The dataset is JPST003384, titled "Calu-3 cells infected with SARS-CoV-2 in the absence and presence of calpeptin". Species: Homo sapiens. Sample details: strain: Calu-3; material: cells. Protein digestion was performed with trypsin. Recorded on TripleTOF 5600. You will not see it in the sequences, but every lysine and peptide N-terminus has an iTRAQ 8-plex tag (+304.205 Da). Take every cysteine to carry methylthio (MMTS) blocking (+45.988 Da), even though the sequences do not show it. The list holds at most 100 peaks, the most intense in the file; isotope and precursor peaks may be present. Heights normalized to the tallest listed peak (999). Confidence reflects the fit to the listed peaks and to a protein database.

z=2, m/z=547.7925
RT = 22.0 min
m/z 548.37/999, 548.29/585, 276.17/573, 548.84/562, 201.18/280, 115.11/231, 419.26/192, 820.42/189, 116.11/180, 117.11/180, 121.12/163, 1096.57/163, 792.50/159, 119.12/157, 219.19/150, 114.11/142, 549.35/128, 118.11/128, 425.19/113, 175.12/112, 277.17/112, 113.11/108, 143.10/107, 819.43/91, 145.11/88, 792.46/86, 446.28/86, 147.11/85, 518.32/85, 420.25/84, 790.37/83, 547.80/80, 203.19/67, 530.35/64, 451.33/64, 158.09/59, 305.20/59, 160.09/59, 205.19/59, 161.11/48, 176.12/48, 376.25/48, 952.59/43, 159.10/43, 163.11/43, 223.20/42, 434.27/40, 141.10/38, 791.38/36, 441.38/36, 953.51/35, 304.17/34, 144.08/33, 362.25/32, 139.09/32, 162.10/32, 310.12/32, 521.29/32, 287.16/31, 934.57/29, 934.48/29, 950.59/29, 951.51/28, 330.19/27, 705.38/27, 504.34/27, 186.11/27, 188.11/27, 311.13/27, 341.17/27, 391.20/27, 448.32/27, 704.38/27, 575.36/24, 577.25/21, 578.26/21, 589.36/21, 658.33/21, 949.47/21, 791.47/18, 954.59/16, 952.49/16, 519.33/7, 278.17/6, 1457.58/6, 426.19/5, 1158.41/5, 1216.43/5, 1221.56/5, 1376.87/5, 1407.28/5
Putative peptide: NVADDTR (confident)
Modified residues: only the fixed ones
Formula: C37[13C]7H75N14[15N]O17
Precursor error: +3.1 ppm
Explained intensity: 32%
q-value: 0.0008
Protein: Serine/arginine-rich splicing factor 10 (SRSF10, O75494)
Taxon: Homo sapiens
Peak annotations: 175.12 = y1, 276.17 = y2, 391.20 = y3, 577.25 = y5, 419.26 = b1, 518.32 = b2, 589.36 = b3, 704.38 = b4, 819.43 = b5, 158.09 = y1-NH3, 658.33 = y6-H2O, 113.11 = reporter, 114.11 = reporter, 115.11 = reporter, 116.11 = reporter, 117.11 = reporter, 118.11 = reporter, 119.12 = reporter, 121.12 = reporter, 277.17 = y2 M+1, 278.17 = y2 M+2, 519.33 = b2 M+1